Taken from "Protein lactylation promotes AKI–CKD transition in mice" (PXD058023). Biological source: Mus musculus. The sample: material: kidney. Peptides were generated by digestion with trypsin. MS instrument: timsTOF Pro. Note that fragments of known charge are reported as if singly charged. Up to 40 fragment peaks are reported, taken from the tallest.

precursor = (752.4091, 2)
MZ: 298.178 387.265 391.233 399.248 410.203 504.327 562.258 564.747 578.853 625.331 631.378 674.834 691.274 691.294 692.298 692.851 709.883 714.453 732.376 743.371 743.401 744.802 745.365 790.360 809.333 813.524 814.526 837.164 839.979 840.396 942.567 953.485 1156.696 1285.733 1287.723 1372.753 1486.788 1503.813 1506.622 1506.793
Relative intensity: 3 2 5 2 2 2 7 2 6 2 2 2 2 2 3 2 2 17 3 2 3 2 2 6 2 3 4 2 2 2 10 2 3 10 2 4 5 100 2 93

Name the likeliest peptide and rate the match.
#1 MSEK(hib)EVPLIFPK | 0.90

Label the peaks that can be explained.
  391.233 y3
  504.327 y4
  562.258 b4
  578.853 y9++
  691.294 b5
  714.453 y6
  743.401 precursor-H2O++
  790.360 b6
  813.524 y7
  942.567 y8
  1156.696 y9
  1285.733 y10
  1372.753 y11
  1503.813 precursor

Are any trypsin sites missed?
There are none.